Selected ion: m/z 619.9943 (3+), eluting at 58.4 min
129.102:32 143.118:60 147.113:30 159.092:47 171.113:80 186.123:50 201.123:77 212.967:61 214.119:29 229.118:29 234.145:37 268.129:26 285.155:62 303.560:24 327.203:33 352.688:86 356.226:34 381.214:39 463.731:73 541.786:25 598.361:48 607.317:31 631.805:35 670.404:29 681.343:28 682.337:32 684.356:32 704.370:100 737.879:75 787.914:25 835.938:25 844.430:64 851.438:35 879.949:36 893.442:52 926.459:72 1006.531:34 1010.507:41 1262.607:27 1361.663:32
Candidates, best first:
* VANVIVDHSLQDSVFSK, probability 99%
Modified residues: none
Formula: C82H132N22O27
Mass error: -1.2 ppm
Share of listed intensity explained: 53%
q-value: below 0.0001
Species: Bos taurus
Observed mass: 1856.961 Da
Assigned peaks: 147.113 -> y1 | 234.145 -> y2 | 381.214 -> y3 | 682.337 -> y6 | 1010.507 -> y9 | 1262.607 -> y11 | 631.805 -> y11²⁺ | 1361.663 -> y12 | 681.343 -> y12²⁺ | 737.879 -> y13²⁺ | 844.430 -> y15²⁺ | 879.949 -> y16²⁺ | 171.113 -> b2 | 285.155 -> b3 | 129.102 -> y1-H2O | 835.938 -> y15-NH3²⁺ | 268.129 -> b3-NH3 | 143.118 -> a2 | 186.123 -> int NV-CO | 201.123 -> int SL | 214.119 -> int NV | 327.203 -> int NVI

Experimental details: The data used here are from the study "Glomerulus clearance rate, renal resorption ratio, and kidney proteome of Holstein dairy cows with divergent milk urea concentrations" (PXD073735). Organism of origin: Bos taurus. Conditions of this sample: strain: German Holstein; material: kidney cortex and medulla; medium: total mixed ration, 15% crude protein. Proteolytic enzyme: trypsin. Source instrument: Q Exactive HF.